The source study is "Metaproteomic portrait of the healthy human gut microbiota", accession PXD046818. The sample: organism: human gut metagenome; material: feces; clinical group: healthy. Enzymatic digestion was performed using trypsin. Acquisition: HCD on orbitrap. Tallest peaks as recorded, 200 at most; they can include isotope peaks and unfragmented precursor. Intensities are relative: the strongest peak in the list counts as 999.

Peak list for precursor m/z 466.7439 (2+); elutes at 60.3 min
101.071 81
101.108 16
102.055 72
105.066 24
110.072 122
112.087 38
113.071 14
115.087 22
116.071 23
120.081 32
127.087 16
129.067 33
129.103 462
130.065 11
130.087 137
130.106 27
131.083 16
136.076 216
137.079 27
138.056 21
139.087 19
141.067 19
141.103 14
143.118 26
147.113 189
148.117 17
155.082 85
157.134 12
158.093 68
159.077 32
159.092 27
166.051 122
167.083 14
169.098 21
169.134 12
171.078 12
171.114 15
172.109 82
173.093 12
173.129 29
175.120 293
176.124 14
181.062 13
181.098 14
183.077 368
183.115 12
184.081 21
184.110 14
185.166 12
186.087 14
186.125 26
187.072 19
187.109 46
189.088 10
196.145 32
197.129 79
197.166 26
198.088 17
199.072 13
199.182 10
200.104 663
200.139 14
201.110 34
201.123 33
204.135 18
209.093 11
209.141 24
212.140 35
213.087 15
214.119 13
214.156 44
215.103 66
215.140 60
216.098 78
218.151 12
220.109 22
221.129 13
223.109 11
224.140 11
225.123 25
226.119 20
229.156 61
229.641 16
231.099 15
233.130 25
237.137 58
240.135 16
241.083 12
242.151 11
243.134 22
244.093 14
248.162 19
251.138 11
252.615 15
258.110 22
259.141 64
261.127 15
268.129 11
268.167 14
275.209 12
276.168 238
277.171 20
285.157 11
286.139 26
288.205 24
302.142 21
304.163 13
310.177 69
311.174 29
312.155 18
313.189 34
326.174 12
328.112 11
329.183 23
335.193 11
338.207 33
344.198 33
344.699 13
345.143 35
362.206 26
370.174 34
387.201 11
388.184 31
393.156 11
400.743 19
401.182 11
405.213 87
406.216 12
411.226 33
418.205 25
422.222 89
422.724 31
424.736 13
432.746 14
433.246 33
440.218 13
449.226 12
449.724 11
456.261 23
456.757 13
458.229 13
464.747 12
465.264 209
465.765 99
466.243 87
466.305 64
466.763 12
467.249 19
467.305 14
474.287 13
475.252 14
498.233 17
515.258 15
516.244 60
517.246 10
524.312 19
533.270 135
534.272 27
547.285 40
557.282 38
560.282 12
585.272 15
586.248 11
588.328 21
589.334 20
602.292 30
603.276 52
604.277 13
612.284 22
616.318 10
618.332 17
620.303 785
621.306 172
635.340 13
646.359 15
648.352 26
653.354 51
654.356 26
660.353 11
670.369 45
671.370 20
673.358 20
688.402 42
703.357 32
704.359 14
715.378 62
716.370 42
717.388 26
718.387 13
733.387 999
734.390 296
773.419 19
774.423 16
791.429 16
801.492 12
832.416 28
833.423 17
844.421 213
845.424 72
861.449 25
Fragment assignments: y1 at 175.120, y2 at 276.168, y3 at 405.213, y4 at 533.270, y5 at 620.303, y6 at 733.387, y7 at 861.449, b2 at 200.104, b3 at 313.189, y1-NH3 at 158.093, y2-NH3 at 259.141, y3-H2O at 387.201, y3-NH3 at 388.184, y4-H2O at 515.258, y4-NH3 at 516.244, y5-H2O at 602.292, y5-NH3 at 603.276, y5-NH3²⁺ at 302.142, y6-H2O at 715.378, y7-NH3 at 844.421, y7-H2O²⁺ at 422.222, b2-NH3 at 183.077, a2 at 172.109, precursor-NH3²⁺ at 458.229, int(LS-CO) at 173.129, int(LS-H2O) at 183.115, int(SQ-H2O) at 198.088, int(LS) at 201.123, int(ET-H2O) at 213.087, int(QL-CO) at 214.156, int(SQ) at 216.098, int(ET) at 231.099, int(QL) at 242.151, int(QE) at 258.110, int(QLS-H2O) at 311.174, int(QLS) at 329.183, int(SQE) at 345.143, imm Q at 101.071, imm E at 102.055, imm R-NH3 at 112.087, y1+i at 176.124, b2-NH3+i at 184.081, b2+i at 201.110, y2+i at 277.171, y3+i at 406.216, y7-H2O²⁺+i at 422.724, y4-NH3+i at 517.246, y4+i at 534.272, y5-NH3+i at 604.277, y5+i at 621.306, y6+i at 734.390, y7-NH3+i at 845.424
Peptide call: AQLSQETR
Confidence: 0.99
Close rivals: none close
Chemical formula: C37H65N13O15; Monoisotopic mass: 931.4723 Da; Error: +1.0 ppm; Share of listed intensity explained: 55%; Residues the ladder does not order: none